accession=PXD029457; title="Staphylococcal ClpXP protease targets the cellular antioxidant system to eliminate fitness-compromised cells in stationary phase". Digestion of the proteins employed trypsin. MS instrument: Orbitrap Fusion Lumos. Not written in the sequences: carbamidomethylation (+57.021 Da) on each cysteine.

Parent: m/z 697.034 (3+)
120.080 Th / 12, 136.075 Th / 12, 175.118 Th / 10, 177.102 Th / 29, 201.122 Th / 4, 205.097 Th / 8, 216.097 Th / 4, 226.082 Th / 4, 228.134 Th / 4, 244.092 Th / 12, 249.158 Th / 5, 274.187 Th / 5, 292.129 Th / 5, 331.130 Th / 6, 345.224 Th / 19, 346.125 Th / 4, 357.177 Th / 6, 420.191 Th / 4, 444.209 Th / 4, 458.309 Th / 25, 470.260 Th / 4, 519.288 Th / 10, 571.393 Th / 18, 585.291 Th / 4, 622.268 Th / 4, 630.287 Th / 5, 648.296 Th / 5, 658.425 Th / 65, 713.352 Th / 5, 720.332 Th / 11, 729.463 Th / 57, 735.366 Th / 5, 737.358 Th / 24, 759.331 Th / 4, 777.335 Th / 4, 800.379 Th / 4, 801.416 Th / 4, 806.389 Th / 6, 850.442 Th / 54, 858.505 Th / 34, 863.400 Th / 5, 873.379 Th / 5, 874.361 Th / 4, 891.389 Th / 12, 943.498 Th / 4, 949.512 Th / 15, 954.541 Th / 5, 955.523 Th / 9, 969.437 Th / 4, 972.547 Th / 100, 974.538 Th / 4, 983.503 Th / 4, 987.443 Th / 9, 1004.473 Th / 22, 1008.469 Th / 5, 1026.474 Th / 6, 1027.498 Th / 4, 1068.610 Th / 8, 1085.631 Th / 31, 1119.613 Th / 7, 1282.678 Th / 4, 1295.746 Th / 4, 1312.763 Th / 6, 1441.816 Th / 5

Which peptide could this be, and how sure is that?
GFSGADLENLLNEASLIAVR (prob. 0.99)

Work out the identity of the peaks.
120.080 (imm F), 175.118 (y1), 177.102 (a2), 201.122 (int. SL), 205.097 (b2), 216.097 (int. SGA), 226.082 (int. EN-H2O), 228.134 (int. NL), 244.092 (int. EN), 274.187 (y2), 292.129 (b3), 345.224 (y3), 357.177 (int. LEN), 420.191 (b5), 458.309 (y4), 470.260 (int. LENL), 571.393 (y5), 630.287 (b7-H2O), 648.296 (b7), 658.425 (y6), 729.463 (y7), 759.331 (b8-H2O), 777.335 (b8), 858.505 (y8), 873.379 (b9-H2O), 874.361 (b9-NH3), 891.389 (b9), 954.541 (y9-H2O), 955.523 (y9-NH3), 972.547 (y9), 987.443 (b10-NH3), 1004.473 (b10), 1068.610 (y10-NH3), 1085.631 (y10), 1295.746 (y12-NH3), 1312.763 (y12), 1441.816 (y13)

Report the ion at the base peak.
Ion y9 is the peak at m/z 972.547: the last 9 residues (NEASLIAVR), charge 1+.

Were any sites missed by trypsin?
None.

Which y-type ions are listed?
y1, y2, y3, y4, y5, y6, y7, y8, y9, y10, y12 and y13.

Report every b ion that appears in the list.
b2, b3, b5, b7, b8, b9 and b10.